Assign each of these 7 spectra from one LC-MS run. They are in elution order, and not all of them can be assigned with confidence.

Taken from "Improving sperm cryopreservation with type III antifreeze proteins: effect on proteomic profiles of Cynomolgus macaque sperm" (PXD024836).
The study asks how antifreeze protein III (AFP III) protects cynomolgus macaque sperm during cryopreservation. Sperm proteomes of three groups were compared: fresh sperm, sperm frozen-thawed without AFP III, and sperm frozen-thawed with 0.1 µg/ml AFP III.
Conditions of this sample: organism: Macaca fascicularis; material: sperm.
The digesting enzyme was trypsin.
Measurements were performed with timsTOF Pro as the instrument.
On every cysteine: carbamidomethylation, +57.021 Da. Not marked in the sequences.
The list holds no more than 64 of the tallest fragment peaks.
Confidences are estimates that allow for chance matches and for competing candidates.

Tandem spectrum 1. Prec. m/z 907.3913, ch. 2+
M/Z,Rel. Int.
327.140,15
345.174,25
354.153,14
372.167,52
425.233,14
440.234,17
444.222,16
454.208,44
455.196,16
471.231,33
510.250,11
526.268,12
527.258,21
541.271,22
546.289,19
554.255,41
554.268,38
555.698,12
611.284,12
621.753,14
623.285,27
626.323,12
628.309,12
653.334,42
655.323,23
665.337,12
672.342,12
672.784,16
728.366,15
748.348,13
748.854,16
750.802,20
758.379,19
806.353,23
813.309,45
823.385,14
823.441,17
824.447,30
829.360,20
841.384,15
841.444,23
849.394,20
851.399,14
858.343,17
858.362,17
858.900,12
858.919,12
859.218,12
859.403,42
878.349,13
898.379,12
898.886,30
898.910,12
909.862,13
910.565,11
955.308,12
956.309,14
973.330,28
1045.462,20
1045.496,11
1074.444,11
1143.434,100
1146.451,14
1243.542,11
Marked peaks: b3-H2O (354.153); b3 (372.167); b4-NH3 (454.208); b4 (471.231); y5-H3PO4 (541.271); b5-H2O (554.268); y11 2+ (621.753); y12-H3PO4 2+ (623.285); y6-H3PO4 (628.309); b6-H2O (653.334); b7 (728.366); y14-NH3 2+ (806.353); y7 (813.309); b8-H2O (823.441); b8 (841.444); precursor-H2O 2+ (898.379); precursor-NH3 2+ (898.886); y8-H2O (955.308); y8-NH3 (956.309); y8 (973.330); y10-H3PO4 (1045.462); y10 (1143.434)
ID: ANWVTVGICSSSS[+79.9663]THK [40%]; else ANWVTVGICSSS[+79.9663]STHK [25%]; else ANWVTVGICSSSST[+79.9663]HK [15%]; else ANWVTVGICSS[+79.9663]SSTHK [5%]

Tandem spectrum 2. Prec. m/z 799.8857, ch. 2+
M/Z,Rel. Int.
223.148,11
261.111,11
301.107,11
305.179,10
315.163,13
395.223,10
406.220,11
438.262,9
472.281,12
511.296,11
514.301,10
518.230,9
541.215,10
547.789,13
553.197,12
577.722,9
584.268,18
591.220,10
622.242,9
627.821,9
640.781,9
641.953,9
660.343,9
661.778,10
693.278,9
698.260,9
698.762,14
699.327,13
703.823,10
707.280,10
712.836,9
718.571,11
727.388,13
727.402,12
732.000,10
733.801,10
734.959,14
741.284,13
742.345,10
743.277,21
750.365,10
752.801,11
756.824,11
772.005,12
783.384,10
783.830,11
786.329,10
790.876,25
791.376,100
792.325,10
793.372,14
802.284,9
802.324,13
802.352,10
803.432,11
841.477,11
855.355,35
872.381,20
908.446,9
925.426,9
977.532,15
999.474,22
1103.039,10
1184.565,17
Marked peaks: b5 (622.242); y11 2+ (627.821); y7 (727.388); b6-H2O (741.284); precursor-H2O 2+ (790.876); precursor-NH3 2+ (791.376); b7-NH3 (855.355); b7 (872.381); y9 (977.532)
ID: QTDYNHLPTGPLDK [80%]

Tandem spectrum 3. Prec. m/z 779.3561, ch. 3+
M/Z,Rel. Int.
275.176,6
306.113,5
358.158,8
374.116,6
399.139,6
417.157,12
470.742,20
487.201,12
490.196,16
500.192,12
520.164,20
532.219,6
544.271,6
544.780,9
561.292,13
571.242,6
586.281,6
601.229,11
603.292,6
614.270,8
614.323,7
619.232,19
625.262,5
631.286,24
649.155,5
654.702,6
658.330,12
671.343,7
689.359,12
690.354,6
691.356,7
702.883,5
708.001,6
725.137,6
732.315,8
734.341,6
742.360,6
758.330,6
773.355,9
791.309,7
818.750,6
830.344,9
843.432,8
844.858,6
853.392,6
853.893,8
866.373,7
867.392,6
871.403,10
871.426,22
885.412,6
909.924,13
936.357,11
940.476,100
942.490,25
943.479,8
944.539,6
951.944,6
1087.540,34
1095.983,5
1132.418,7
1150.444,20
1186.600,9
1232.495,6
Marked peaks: none made
ID: no peptide assigned

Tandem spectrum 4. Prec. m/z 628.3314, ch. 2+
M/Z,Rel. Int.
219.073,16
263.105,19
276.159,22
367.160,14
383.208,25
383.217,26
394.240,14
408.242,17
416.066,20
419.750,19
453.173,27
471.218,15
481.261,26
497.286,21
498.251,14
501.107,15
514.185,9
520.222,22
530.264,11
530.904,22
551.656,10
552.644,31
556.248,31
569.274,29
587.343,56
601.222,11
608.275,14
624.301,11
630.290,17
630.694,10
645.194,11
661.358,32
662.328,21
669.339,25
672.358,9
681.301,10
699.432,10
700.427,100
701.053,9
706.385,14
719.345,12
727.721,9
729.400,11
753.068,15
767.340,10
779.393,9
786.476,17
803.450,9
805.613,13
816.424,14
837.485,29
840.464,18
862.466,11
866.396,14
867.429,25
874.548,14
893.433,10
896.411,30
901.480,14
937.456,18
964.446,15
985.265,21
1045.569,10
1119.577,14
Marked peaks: b2 (263.105); y9 2+ (497.286); b5 (556.248); y5 (587.343); b6 (669.339); y6 (700.427); y7 (837.485)
ID: FDGVHLGIIER [40%]

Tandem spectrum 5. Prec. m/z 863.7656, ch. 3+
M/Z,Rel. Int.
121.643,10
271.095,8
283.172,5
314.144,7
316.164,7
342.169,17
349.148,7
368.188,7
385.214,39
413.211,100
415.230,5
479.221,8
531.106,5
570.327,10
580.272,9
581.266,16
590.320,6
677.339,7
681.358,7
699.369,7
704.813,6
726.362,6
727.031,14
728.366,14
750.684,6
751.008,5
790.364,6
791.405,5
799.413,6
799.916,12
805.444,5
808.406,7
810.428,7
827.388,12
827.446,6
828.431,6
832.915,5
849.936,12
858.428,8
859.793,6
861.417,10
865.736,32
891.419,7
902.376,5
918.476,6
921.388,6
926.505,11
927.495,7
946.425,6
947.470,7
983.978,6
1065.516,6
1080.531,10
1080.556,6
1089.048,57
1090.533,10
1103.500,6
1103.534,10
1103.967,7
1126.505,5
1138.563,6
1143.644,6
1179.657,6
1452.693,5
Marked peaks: b5 (314.144); int. PAF (316.164); a6 (385.214); b6 (413.211); int. VPAF (415.230); int. PAFY (479.221); y6 (570.327); int. PAFYT (580.272); y12 2+ (590.320); y7-H2O (681.358); y7 (699.369); b9 (728.366); y16 2+ (799.413); y16 2+ 13C (799.916); y8 (827.446); y17 2+ (849.936); b10 (891.419); y9 (926.505); y21-NH3 2+ (1080.531); y21 2+ (1089.048); y22 2+ (1138.563); y12 (1179.657)
ID: AGGAGVPAFYTPTGYGT[-18.0106]LVQEGGAPIR [20%]; else AGGAGVPAFYTPT[-18.0106]GYGTLVQEGGAPIR [15%]

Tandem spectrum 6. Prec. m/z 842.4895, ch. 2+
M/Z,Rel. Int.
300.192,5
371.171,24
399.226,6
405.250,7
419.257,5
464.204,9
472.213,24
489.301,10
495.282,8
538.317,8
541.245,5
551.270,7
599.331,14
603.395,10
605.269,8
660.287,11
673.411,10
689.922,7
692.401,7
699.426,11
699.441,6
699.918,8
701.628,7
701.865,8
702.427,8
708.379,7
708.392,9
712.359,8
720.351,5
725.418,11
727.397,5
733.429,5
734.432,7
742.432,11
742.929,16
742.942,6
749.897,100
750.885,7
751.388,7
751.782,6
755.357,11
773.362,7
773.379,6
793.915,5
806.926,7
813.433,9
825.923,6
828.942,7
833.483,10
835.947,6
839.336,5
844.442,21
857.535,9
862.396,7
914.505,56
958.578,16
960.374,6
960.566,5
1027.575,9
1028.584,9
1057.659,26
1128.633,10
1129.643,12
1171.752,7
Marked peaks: y5 (489.301); y7 (673.411); y14-H2O 2+ (689.922); b7-H2O (708.392); y15-H2O 2+ (733.429); y15 2+ (742.432); y15 2+ 13C (742.929); precursor-H2O 2+ (833.483); y9 (857.535); y10 (958.578); y11 (1057.659)
ID: VTSPEIVTALAIAGTLK [90%]

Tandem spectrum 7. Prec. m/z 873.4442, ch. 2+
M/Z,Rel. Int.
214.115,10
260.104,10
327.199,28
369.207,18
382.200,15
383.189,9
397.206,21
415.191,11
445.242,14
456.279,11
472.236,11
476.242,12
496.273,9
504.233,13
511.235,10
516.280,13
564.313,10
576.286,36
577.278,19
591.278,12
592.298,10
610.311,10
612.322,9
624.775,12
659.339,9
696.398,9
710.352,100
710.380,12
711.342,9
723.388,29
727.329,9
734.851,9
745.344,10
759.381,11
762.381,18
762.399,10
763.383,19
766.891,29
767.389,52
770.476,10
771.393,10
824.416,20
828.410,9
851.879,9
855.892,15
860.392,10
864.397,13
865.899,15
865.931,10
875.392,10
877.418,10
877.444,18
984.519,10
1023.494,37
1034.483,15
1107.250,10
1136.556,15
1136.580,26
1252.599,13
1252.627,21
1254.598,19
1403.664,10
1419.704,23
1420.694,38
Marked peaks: b2 (214.115); b3 (327.199); int. LPAD (397.206); y4 (445.242); y5 (576.286); b6-H2O (592.298); b6 (610.311); y13 2+ (710.352); b7 (723.388); y7-NH3 (745.344); y7 (762.399); y14 2+ (766.891); y14 2+ 13C (767.389); b9 (984.519); y9 (1023.494); y10 (1136.580); y13 (1419.704)
ID: VNLPADLFNSVMNVGR [85%]